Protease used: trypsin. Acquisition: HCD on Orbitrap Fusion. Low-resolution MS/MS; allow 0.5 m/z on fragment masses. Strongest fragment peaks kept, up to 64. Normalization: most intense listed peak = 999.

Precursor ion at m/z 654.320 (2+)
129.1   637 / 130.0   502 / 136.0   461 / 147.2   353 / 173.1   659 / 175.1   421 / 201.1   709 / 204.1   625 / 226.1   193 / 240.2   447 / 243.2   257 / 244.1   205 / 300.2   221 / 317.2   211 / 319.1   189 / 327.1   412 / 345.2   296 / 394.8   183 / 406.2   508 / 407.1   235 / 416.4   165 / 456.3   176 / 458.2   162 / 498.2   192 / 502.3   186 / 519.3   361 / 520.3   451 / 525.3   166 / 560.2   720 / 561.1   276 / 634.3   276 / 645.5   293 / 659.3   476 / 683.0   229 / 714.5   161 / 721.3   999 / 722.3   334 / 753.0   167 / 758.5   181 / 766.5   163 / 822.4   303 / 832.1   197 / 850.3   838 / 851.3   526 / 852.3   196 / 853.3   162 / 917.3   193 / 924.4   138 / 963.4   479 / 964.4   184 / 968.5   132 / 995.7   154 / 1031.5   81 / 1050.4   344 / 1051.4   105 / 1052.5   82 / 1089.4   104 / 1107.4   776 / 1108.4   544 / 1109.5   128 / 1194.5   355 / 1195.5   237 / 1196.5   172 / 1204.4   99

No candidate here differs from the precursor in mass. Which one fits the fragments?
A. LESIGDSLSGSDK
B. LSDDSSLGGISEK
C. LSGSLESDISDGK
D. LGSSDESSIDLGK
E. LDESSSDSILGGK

LSGSLESDISDGK, choice C. The b and y ions that match come to 4 for A, 5 for B, 16 for C, 8 for D and 4 for E.

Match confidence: 0.99
Peak assignments:
129.1 y1-H2O
147.2 y1
173.1 a2
201.1 b2
204.1 y2
317.2 a4
319.1 y3
327.1 b4-H2O
345.2 b4
406.2 y4
458.2 b5
519.3 y5
634.3 y6
645.5 prec-H2O^2+
721.3 y7
722.3 y7 isotope
850.3 y8
851.3 y8 isotope
963.4 y9
964.4 y9 isotope
1050.4 y10
1051.4 y10 isotope
1089.4 y11-H2O
1107.4 y11
1108.4 y11 isotope
1194.5 y12
1195.5 y12 isotope